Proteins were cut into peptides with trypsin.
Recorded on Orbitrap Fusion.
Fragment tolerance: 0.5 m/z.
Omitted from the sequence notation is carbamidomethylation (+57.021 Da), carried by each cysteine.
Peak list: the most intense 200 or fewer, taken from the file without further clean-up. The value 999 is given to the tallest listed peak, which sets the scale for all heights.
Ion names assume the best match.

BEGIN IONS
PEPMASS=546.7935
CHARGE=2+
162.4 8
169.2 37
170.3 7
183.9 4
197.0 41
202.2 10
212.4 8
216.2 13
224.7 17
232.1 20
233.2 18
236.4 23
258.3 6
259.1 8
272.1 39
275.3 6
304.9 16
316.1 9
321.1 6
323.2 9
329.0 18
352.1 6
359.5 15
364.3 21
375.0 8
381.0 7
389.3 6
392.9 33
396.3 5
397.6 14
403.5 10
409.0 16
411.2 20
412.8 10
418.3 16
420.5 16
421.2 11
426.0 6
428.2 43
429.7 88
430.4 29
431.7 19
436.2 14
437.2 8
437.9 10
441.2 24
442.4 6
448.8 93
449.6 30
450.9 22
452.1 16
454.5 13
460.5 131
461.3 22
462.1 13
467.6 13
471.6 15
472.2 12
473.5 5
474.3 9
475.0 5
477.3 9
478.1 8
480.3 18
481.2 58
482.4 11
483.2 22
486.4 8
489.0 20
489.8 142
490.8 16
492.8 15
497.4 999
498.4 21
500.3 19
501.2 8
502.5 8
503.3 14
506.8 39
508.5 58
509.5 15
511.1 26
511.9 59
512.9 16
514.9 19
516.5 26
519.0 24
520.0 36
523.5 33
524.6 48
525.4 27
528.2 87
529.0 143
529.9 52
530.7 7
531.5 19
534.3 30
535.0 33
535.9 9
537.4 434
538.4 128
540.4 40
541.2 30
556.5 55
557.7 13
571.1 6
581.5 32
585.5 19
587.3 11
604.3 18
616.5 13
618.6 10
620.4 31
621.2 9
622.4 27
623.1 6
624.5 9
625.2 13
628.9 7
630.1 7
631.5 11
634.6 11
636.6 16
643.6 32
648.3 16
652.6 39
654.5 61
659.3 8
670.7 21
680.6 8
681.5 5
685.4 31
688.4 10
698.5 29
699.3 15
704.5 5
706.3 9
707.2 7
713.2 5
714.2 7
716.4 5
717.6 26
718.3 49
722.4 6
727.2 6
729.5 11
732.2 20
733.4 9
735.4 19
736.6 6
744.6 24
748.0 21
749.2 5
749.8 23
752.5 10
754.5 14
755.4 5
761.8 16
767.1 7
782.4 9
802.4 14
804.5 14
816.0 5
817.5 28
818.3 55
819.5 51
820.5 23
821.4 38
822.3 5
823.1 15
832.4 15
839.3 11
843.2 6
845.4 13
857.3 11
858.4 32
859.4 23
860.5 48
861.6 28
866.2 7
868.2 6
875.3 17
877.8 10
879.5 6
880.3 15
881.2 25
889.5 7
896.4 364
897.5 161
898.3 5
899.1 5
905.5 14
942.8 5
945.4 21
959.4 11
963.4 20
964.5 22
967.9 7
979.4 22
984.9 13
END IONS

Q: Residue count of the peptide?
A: 11 residues long.

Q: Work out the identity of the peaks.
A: 272.1 (y2 +PR) | 428.2 (y4 +GV) | 685.4 (y7 +EGA) | 896.4 (y9 +PN) | 448.8 (y9 2+) | 497.4 (y10 2+ +P) | 197.0 (b2 +VP) | 821.4 (b9) | 411.2 (y4-NH3) | 169.2 (a2) | 822.3 (b9 iso1) | 897.5 (y9 iso1)

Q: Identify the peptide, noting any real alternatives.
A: VPPNEGAGVPR
Match probability: 95%
Competing matches: none close

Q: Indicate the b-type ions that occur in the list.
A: b2 and b9.

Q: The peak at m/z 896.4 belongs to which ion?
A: Ion: y9. m/z: 896.4. Corresponds to the last 9 residues (PNEGAGVPR), charge 1+.

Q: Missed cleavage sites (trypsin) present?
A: No, none.

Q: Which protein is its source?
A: Uncharacterized protein (KP509_30G016000, A0A8T2R037), residues 161 to 171.